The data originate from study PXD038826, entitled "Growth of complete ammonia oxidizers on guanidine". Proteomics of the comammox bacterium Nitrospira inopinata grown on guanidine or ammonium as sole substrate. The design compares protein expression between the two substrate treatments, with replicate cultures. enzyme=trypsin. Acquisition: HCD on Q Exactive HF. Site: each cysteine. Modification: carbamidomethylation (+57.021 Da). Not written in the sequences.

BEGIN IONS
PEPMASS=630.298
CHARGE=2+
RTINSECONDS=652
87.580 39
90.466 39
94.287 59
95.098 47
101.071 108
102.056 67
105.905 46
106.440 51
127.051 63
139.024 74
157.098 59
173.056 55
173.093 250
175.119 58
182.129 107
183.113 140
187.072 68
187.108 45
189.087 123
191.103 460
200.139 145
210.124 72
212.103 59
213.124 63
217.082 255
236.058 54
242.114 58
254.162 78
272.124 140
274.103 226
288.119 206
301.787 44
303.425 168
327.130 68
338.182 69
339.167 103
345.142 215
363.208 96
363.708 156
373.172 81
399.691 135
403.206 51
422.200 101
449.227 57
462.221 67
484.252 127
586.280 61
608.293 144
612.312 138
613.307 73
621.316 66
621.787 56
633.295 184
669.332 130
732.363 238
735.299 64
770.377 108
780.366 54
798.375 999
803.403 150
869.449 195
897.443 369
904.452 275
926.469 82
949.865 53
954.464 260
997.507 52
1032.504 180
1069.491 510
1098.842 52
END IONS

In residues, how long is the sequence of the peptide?
The peptide has 12 residues.

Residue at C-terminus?
A = alanine.

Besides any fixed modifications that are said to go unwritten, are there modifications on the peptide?
No reportable modification.

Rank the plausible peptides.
{"RPTEQGEVGDTA": "99%"}

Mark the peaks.
imm. Q 101.07, imm. E 102.06, int(VG) 157.10, int(GD) 173.06, y2-H2O 173.09, int(GE) 187.07, int(DT-CO) 189.09, y2 191.10, int(DT) 217.08, b2 254.16, int(VGD) 272.12, int(GDT) 274.10, y3-H2O 288.12, b3-NH3 338.18, y4-H2O 345.14, int(VGDT) 373.17, b7++ 399.69, b8++ 449.23, y5 462.22, b4 484.25, b5 612.31, prec-NH3++ 621.79, b6 669.33, a7 770.38, b7-H2O 780.37, b7 798.38, a8 869.45, b8 897.44, a9 926.47, b9 954.46, b10 1069.49